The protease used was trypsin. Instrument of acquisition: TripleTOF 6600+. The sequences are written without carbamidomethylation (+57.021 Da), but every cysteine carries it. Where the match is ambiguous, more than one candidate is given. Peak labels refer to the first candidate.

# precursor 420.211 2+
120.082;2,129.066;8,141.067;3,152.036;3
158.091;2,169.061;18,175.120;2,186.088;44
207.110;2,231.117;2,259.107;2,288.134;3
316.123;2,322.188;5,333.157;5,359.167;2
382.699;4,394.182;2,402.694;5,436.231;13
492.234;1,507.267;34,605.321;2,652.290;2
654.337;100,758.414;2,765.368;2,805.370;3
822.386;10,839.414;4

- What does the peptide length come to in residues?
  Residues: 7.

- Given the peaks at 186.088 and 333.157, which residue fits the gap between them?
  Spacing 147.069 -> phenylalanine (F), residue mass 147.068.

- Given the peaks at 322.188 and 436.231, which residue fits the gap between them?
  The spacing of 114.043 matches asparagine (N), whose residue mass is 114.043.

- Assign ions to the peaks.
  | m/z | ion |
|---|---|
| 120.082 | imm(F) |
| 158.091 | a2 |
| 169.061 | b2-NH3 |
| 175.120 | y1 |
| 186.088 | b2 |
| 322.188 | y2 |
| 333.157 | b3 |
| 436.231 | y3 |
| 507.267 | y4 |
| 654.337 | y5 |
| 765.368 | y6-NH3 |
| 839.414 | p |

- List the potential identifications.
  1) GQFANFR [firm, 99%]

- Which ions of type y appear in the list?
  y1, y2, y3, y4 and y5.

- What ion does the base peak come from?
  The signal at m/z 654.337 corresponds to y5, namely the last 5 residues (FANFR), charge 1+.

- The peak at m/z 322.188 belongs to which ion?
  The ion at m/z 322.188 is y2, corresponding to the last 2 residues (FR), charge 1+.

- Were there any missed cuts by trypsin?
  None were missed.